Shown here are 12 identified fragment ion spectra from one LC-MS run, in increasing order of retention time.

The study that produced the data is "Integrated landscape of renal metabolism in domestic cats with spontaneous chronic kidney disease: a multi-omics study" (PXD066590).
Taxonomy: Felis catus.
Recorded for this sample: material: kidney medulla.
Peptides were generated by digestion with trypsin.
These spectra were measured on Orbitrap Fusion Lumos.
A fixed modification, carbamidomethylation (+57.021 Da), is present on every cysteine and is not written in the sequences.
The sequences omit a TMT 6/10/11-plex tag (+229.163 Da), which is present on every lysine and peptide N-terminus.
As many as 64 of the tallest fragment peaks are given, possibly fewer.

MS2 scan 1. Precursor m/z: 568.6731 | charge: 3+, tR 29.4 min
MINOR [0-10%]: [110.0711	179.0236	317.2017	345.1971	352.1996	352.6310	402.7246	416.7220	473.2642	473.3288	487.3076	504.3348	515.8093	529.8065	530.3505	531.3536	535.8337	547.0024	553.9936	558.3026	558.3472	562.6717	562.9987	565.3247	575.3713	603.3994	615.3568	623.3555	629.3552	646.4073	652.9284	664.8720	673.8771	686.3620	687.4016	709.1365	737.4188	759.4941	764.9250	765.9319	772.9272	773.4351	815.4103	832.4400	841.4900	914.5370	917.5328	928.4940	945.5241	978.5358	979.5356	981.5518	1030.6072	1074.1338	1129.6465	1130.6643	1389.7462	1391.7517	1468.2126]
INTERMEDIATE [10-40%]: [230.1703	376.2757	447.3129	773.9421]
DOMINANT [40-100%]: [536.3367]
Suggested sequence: TSREEILAQAK
How sure: 99%
Calculated monoisotopic mass: 1702.9983 Da
Mass error: -0.5 ppm
Bond coverage: 9 of 10
Ions assigned: 376.2757 [y1]; 447.3129 [y2]; 575.3713 [y3]; 646.4073 [y4]; 759.4941 [y5]; 1130.6643 [y8]; 687.4016 [y10^2+]; 352.1996 [b4^2+]; 832.4400 [b5]; 416.7220 [b5^2+]; 945.5241 [b6]; 473.2642 [b6^2+]; 529.8065 [b7^2+]; 1129.6465 [b8]; 565.3247 [b8^2+]; 629.3552 [b9^2+]; 664.8720 [b10^2+]; 558.3472 [y3-NH3]; 686.3620 [b4-NH3]; 815.4103 [b5-NH3]; 928.4940 [b6-NH3]; 562.6717 [precursor-H2O^3+]; 562.9987 [precursor-NH3^3+]; 230.1703 [intact tag]

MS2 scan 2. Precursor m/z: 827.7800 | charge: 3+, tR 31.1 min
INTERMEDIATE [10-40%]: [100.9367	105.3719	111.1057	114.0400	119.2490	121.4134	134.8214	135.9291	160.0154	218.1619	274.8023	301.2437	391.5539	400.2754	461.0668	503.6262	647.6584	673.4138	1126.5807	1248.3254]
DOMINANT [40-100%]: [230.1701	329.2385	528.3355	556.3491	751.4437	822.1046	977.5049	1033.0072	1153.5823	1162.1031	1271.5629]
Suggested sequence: VAQPKEVYQQQQYGSGGR
How sure: 90%
Calculated monoisotopic mass: 2480.3178 Da
Mass error: +0.2 ppm
Bond coverage: 5 of 17
Ions assigned: 977.5049 [y15^2+]; 329.2385 [b1]; 400.2754 [b2]; 528.3355 [b3]; 556.3491 [b6^2+]; 751.4437 [b9^2+]; 301.2437 [a1]; 822.1046 [precursor-NH3^3+]; 230.1701 [intact tag]

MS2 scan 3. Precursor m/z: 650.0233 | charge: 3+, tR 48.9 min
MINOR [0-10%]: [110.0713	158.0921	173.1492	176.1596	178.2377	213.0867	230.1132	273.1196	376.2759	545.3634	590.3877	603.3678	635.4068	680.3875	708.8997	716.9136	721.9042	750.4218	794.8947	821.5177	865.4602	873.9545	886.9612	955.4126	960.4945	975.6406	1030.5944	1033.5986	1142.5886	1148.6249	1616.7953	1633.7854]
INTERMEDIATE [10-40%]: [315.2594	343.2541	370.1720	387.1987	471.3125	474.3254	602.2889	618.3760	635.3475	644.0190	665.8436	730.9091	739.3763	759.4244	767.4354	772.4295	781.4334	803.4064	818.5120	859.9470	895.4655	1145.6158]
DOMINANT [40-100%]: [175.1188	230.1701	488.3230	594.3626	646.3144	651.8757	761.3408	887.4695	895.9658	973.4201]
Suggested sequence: IQFKPDDGTTPDR
How sure: 99%
Calculated monoisotopic mass: 1947.0467 Da
Mass error: +0.7 ppm
Bond coverage: 10 of 12
Ions assigned: 175.1188 [y1]; 387.1987 [y3]; 646.3144 [y6]; 761.3408 [y7]; 973.4201 [y9]; 665.8436 [y10^2+]; 739.3763 [y11^2+]; 803.4064 [y12^2+]; 343.2541 [b1]; 471.3125 [b2]; 618.3760 [b3]; 975.6406 [b4]; 488.3230 [b4^2+]; 594.3626 [b6^2+]; 651.8757 [b7^2+]; 680.3875 [b8^2+]; 730.9091 [b9^2+]; 781.4334 [b10^2+]; 887.4695 [b12^2+]; 158.0921 [y1-NH3]; 273.1196 [y2-NH3]; 370.1720 [y3-NH3]; 955.4126 [y9-H2O]; 794.8947 [y12-NH3^2+]; 721.9042 [b9-H2O^2+]; 772.4295 [b10-H2O^2+]; 315.2594 [a1]; 590.3877 [a3]; 644.0190 [precursor-H2O^3+]; 213.0867 [internal PD]; 230.1701 [intact tag]

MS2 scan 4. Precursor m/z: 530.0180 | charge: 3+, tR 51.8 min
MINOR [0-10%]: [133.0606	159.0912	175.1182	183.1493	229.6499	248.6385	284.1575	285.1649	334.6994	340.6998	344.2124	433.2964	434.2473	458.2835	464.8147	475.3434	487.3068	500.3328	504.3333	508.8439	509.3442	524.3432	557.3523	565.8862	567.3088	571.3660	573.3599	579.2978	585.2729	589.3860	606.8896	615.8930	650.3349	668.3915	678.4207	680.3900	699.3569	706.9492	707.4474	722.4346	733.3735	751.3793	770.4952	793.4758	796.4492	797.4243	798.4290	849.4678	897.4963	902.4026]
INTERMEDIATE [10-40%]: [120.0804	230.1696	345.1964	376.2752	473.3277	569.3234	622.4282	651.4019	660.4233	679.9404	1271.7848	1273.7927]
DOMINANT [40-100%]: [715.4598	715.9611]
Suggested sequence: DLLKANVK
How sure: 99%
Calculated monoisotopic mass: 1587.0328 Da
Mass error: -0.4 ppm
Bond coverage: 7 of 7
Ions assigned: 376.2752 [y1]; 475.3434 [y2]; 589.3860 [y3]; 660.4233 [y4]; 509.3442 [y5^2+]; 565.8862 [y6^2+]; 622.4282 [y7^2+]; 345.1964 [b1]; 458.2835 [b2]; 571.3660 [b3]; 464.8147 [b4^2+]; 500.3328 [b5^2+]; 557.3523 [b6^2+]; 606.8896 [b7^2+]; 524.3432 [precursor-NH3^3+]; 230.1696 [intact tag]

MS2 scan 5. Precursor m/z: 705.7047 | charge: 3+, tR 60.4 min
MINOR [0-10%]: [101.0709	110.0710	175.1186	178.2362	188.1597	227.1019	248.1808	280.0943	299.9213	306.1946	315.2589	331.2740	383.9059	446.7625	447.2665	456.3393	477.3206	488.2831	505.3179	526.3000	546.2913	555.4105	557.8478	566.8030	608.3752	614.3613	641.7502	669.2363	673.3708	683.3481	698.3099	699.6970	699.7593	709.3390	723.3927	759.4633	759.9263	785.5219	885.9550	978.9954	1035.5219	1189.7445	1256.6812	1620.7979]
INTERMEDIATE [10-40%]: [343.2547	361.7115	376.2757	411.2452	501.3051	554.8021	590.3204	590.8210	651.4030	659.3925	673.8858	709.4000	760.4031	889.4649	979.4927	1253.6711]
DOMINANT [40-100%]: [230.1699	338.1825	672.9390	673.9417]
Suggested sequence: DLAKDITSDTSGDYR
How sure: 99%
Calculated monoisotopic mass: 2114.0897 Da
Mass error: +1.2 ppm
Bond coverage: 8 of 14
Ions assigned: 175.1186 [y1]; 338.1825 [y2]; 698.3099 [y6]; 885.9550 [y14^2+]; 501.3051 [b5^2+]; 557.8478 [b6^2+]; 608.3752 [b7^2+]; 709.4000 [b9^2+]; 759.9263 [b10^2+]; 889.4649 [b13^2+]; 699.6970 [precursor-H2O^3+]; 230.1699 [intact tag]

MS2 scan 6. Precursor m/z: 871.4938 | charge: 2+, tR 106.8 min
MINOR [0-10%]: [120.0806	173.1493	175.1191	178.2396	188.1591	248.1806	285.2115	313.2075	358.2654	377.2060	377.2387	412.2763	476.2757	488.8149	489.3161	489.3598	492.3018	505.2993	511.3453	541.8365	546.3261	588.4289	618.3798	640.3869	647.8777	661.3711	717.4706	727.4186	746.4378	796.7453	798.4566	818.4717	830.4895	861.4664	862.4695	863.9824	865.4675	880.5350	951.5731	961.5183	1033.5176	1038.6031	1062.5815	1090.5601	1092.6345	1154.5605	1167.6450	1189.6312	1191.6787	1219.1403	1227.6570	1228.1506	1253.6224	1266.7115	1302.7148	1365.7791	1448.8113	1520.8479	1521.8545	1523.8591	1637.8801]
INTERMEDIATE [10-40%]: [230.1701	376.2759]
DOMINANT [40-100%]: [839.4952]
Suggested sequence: M[+15.9949]VVESAYEVIK
How sure: 99%
Calculated monoisotopic mass: 1740.9738 Da
Mass error: -0.4 ppm
Bond coverage: 10 of 10
Ions assigned: 376.2759 [y1]; 489.3598 [y2]; 588.4289 [y3]; 717.4706 [y4]; 880.5350 [y5]; 951.5731 [y6]; 1038.6031 [y7]; 1167.6450 [y8]; 1266.7115 [y9]; 1365.7791 [y10]; 377.2060 [b1]; 476.2757 [b2]; 1154.5605 [b8]; 1253.6224 [b9]; 358.2654 [y1-H2O]; 412.2763 [b2-CH4SO]; 511.3453 [b3-CH4SO]; 640.3869 [b4-CH4SO]; 727.4186 [b5-CH4SO]; 798.4566 [b6-CH4SO]; 961.5183 [b7-CH4SO]; 1090.5601 [b8-CH4SO]; 1189.6312 [b9-CH4SO]; 1302.7148 [b10-CH4SO]; 839.4952 [precursor-CH4SO^2+]; 230.1701 [intact tag]

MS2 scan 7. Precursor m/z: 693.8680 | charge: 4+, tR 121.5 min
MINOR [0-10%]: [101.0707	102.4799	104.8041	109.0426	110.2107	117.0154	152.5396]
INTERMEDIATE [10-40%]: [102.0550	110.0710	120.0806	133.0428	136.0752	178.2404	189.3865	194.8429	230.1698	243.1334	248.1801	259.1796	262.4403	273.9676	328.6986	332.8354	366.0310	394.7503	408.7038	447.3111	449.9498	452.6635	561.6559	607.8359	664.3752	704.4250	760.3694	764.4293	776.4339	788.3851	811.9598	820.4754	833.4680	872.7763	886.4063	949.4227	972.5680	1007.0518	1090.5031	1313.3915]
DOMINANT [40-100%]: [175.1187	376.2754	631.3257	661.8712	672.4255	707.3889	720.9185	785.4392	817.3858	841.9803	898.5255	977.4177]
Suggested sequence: GAGTDEGCLIEILASRTPEEIRR
How sure: 90%
Calculated monoisotopic mass: 2771.4439 Da
Mass error: -0.4 ppm
Bond coverage: 10 of 22
Ions assigned: 175.1187 [y1]; 607.8359 [y10^2+]; 664.3752 [y11^2+]; 720.9185 [y12^2+]; 785.4392 [y13^2+]; 841.9803 [y14^2+]; 561.6559 [y14^3+]; 898.5255 [y15^2+]; 1007.0518 [y17^2+]; 631.3257 [b5]; 760.3694 [b6]; 817.3858 [b7]; 977.4177 [b8]; 1090.5031 [b9]; 776.4339 [y13-H2O^2+]; 833.4680 [y14-NH3^2+]; 949.4227 [a8]; 243.1334 [internal IE]; 102.0550 [imm E]; 133.0428 [imm C(cam)]; 230.1698 [intact tag]

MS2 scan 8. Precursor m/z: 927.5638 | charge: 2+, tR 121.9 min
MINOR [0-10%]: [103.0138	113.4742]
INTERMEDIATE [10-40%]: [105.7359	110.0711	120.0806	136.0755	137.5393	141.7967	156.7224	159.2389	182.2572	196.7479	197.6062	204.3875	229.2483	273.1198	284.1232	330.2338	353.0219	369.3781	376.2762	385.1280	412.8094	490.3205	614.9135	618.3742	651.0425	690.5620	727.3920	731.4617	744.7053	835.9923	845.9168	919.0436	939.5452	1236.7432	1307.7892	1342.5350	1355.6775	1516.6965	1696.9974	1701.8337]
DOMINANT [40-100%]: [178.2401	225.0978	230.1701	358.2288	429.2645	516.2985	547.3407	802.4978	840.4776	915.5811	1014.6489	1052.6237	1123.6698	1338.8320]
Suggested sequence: QASPNIVIALAGNK
How sure: 99%
Calculated monoisotopic mass: 1853.1140 Da
Mass error: -0.5 ppm
Bond coverage: 12 of 13
Ions assigned: 376.2762 [y1]; 490.3205 [y2]; 547.3407 [y3]; 618.3742 [y4]; 731.4617 [y5]; 802.4978 [y6]; 915.5811 [y7]; 1014.6489 [y8]; 1338.8320 [y11]; 358.2288 [b1]; 429.2645 [b2]; 516.2985 [b3]; 727.3920 [b5]; 840.4776 [b6]; 939.5452 [b7]; 1052.6237 [b8]; 1123.6698 [b9]; 1236.7432 [b10]; 1307.7892 [b11]; 330.2338 [a1]; 919.0436 [precursor-NH3^2+]; 230.1701 [intact tag]

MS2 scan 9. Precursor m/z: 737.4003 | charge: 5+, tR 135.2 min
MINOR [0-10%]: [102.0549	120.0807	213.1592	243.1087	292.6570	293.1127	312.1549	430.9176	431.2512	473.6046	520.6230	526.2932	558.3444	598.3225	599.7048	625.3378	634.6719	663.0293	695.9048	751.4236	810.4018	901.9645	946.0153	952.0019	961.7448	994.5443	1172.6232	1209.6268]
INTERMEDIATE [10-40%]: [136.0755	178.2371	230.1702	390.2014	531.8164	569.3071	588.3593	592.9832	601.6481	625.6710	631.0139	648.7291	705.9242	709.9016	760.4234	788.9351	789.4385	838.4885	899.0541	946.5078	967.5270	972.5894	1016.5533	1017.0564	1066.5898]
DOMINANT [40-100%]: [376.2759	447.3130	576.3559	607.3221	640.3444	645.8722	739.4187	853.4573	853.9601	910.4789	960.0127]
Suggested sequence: LERPVTHIDQTGENVLVETLNQEVYEAK
How sure: 99%
Calculated monoisotopic mass: 3681.9619 Da
Mass error: +0.9 ppm
Bond coverage: 17 of 27
Ions assigned: 376.2759 [y1]; 447.3130 [y2]; 576.3559 [y3]; 739.4187 [y4]; 838.4885 [y5]; 967.5270 [y6]; 1209.6268 [y8]; 531.8164 [b7^2+]; 588.3593 [b8^2+]; 645.8722 [b9^2+]; 430.9176 [b9^3+]; 709.9016 [b10^2+]; 473.6046 [b10^3+]; 760.4234 [b11^2+]; 788.9351 [b12^2+]; 526.2932 [b12^3+]; 853.4573 [b13^2+]; 569.3071 [b13^3+]; 910.4789 [b14^2+]; 607.3221 [b14^3+]; 960.0127 [b15^2+]; 640.3444 [b15^3+]; 1016.5533 [b16^2+]; 558.3444 [y3-H2O]; 751.4236 [b11-H2O^2+]; 901.9645 [b14-NH3^2+]; 1172.6232 [b19-NH3^2+]; 213.1592 [internal VL]; 243.1087 [internal NQ]; 293.1127 [internal YE]; 102.0549 [imm E]; 136.0755 [imm Y]; 230.1702 [intact tag]; 431.2512 [b9^3+ isotope]; 789.4385 [b12^2+ isotope]; 853.9601 [b13^2+ isotope]; 1017.0564 [b16^2+ isotope]

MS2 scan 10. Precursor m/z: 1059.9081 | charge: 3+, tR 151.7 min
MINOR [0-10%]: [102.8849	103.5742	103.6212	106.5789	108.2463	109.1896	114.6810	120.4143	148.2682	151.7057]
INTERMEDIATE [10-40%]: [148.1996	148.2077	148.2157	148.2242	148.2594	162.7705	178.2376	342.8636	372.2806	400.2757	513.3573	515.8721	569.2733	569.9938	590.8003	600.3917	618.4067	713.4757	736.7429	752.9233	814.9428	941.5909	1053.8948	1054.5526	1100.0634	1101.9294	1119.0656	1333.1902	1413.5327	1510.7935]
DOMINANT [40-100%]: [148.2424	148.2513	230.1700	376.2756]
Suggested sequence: GIISILDEECLRPGEATDLTFLEK
How sure: 90%
Calculated monoisotopic mass: 3176.7045 Da
Mass error: -0.6 ppm
Bond coverage: 10 of 23
Ions assigned: 376.2756 [y1]; 618.4067 [y3]; 1054.5526 [y16^2+]; 1119.0656 [y17^2+]; 1333.1902 [y21^2+]; 400.2757 [b2]; 513.3573 [b3]; 600.3917 [b4]; 713.4757 [b5]; 941.5909 [b7]; 814.9428 [b12^2+]; 1100.0634 [b18^2+]; 372.2806 [a2]; 1053.8948 [precursor-H2O^3+]; 230.1700 [intact tag]

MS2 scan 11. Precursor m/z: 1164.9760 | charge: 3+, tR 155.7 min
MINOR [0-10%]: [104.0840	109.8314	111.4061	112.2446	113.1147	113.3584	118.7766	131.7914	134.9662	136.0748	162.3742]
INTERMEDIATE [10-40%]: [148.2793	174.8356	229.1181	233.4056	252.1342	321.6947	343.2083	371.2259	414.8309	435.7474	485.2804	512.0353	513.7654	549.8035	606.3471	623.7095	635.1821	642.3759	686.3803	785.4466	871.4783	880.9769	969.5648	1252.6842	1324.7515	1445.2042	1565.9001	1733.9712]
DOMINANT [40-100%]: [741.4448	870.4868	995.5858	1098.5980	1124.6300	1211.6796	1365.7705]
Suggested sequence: VGQQVEVELLGTNYPATVIQEPLVLTEPAR
How sure: 99%
Calculated monoisotopic mass: 3491.9078 Da
Mass error: -0.5 ppm
Bond coverage: 14 of 29
Ions assigned: 343.2083 [y3]; 686.3803 [y6]; 785.4466 [y7]; 995.5858 [y9]; 1124.6300 [y10]; 1252.6842 [y11]; 1365.7705 [y12]; 1565.9001 [y14]; 1733.9712 [y16]; 642.3759 [b4]; 741.4448 [b5]; 870.4868 [b6]; 1098.5980 [b8]; 1211.6796 [b9]; 229.1181 [internal VE]; 136.0748 [imm Y]

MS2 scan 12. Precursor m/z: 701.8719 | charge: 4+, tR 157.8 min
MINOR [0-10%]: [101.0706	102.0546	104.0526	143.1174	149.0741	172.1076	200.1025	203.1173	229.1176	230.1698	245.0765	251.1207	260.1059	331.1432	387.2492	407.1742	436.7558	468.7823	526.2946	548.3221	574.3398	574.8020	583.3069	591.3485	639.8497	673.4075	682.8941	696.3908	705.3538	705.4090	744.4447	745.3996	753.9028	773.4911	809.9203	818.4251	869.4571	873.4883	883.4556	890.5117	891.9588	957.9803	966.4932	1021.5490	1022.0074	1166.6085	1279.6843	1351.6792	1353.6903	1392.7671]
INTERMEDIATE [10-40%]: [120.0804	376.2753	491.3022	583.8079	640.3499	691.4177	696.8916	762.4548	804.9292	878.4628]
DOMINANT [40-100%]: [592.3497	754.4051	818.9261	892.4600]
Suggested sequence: GKEYDDLLDEFMQAVTDK
How sure: 99%
Calculated monoisotopic mass: 2803.4558 Da
Mass error: +0.9 ppm
Bond coverage: 15 of 17
Ions assigned: 376.2753 [y1]; 491.3022 [y2]; 592.3497 [y3]; 691.4177 [y4]; 762.4548 [y5]; 890.5117 [y6]; 1021.5490 [y7]; 773.4911 [b3]; 387.2492 [b3^2+]; 468.7823 [b4^2+]; 526.2946 [b5^2+]; 1166.6085 [b6]; 583.8079 [b6^2+]; 1279.6843 [b7]; 640.3499 [b7^2+]; 1392.7671 [b8]; 696.8916 [b8^2+]; 754.4051 [b9^2+]; 818.9261 [b10^2+]; 892.4600 [b11^2+]; 957.9803 [b12^2+]; 1022.0074 [b13^2+]; 574.3398 [y3-H2O]; 673.4075 [y4-H2O]; 744.4447 [y5-H2O]; 873.4883 [y6-NH3]; 436.7558 [y6-H2O^2+]; 574.8020 [b6-H2O^2+]; 745.3996 [b9-H2O^2+]; 809.9203 [b10-H2O^2+]; 883.4556 [b11-H2O^2+]; 172.1076 [internal QA-CO]; 200.1025 [internal QA]; 229.1176 [internal DL]; 245.0765 [internal DE]; 260.1059 [internal MQ]; 331.1432 [internal MQA]; 407.1742 [internal FMQ]; 101.0706 [imm Q]; 102.0546 [imm E]; 104.0526 [imm M]; 120.0804 [imm F]; 230.1698 [intact tag]